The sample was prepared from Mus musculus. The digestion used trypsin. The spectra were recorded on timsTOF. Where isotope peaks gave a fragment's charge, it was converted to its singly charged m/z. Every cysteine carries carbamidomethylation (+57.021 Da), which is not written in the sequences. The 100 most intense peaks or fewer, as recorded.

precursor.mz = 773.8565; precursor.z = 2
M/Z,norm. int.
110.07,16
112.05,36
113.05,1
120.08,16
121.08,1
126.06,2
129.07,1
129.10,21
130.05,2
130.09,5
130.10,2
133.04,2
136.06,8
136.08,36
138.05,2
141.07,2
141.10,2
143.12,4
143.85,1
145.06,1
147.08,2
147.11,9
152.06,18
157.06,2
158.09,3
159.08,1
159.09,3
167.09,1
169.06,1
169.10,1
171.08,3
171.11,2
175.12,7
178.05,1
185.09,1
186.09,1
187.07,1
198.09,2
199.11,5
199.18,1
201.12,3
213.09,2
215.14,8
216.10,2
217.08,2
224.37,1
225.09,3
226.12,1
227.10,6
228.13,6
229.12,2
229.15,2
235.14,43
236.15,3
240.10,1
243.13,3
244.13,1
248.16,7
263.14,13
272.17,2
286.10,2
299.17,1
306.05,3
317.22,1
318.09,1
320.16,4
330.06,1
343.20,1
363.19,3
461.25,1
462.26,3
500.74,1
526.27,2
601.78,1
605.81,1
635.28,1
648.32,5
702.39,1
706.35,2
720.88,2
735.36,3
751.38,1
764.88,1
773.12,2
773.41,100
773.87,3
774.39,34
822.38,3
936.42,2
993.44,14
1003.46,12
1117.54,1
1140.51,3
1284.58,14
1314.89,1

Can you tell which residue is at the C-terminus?
K (lysine).

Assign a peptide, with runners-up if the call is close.
YVGSFGNSSGEVDTK
Confidence: 99%
Runners-up: nothing close

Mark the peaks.
120.08 -> F immonium; 121.08 -> F immonium isotope; 129.10 -> y1-H2O; 130.09 -> y1-NH3; 136.08 -> Y immonium; 145.06 -> internal GS; 147.11 -> y1; 159.08 -> internal GE-CO; 169.06 -> internal GE-H2O; 187.07 -> internal GE; 201.12 -> internal EV-CO; 217.08 -> internal DT; 226.12 -> internal VGS-H2O; 229.12 -> internal EV; 235.14 -> a2; 236.15 -> a2 isotope; 244.13 -> internal VGS; 248.16 -> y2; 263.14 -> b2; 320.16 -> b3; 363.19 -> y3; 462.26 -> y4; 648.32 -> y6; 735.36 -> y7; 822.38 -> y8; 936.42 -> y9; 993.44 -> y10; 1140.51 -> y11; 1284.58 -> y13

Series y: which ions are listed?
y1, y2, y3, y4, y6, y7, y8, y9, y10, y11 and y13.

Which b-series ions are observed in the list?
b2 and b3.

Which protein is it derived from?
CWF19-like protein 1 (Cwf19l1, Q8CI33), residues 160 to 174.